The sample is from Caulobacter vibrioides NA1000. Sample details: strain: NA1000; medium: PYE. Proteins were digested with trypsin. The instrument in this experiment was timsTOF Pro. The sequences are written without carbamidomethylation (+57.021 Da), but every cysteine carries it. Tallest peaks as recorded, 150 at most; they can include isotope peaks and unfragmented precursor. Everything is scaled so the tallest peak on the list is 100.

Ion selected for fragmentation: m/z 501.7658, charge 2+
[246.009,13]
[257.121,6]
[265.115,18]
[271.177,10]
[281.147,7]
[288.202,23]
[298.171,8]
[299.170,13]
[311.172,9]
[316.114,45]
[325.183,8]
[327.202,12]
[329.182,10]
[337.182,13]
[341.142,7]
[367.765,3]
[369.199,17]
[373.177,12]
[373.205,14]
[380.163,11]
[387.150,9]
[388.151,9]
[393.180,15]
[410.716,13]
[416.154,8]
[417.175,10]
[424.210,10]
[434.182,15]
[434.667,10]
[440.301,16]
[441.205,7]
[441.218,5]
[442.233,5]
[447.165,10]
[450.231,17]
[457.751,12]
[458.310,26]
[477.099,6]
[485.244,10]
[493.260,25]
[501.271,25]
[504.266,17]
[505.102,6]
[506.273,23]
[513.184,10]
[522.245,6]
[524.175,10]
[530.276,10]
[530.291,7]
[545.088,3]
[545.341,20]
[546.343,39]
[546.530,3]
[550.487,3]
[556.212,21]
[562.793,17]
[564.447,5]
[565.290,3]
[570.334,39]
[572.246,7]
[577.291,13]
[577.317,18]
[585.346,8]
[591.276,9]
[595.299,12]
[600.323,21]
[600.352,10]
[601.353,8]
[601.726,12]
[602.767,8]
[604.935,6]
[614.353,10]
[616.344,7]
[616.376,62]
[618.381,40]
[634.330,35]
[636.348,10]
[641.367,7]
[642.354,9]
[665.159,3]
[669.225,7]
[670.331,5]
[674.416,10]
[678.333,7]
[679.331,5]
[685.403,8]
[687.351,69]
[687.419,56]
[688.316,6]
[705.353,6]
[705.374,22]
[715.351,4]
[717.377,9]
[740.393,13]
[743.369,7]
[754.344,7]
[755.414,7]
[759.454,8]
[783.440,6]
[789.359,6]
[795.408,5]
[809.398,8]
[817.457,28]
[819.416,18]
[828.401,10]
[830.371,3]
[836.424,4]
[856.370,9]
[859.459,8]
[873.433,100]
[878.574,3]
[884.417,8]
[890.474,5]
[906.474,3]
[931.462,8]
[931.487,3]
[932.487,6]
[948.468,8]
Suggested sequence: ADEAASGLLR (prob. 99%)
Mods: none
Elemental formula: C41H71N13O16
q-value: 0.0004
Species: Caulobacter vibrioides
Measured neutral mass: 1001.517 Da
Matched peaks: 271.177: y2-NH3; 288.202: y2; 316.114: b3; 387.150: b4; 440.301: y4-H2O; 458.310: y4; 545.341: y5; 616.376: y6; 687.419: y7; 828.401: b9; 931.487: y9
Looks chimeric with: LANAGAM[Oxidation]LAR (2+), giving 299.170: b3; 506.273: y4; 634.330: y6; 705.374: y7; 819.416: y8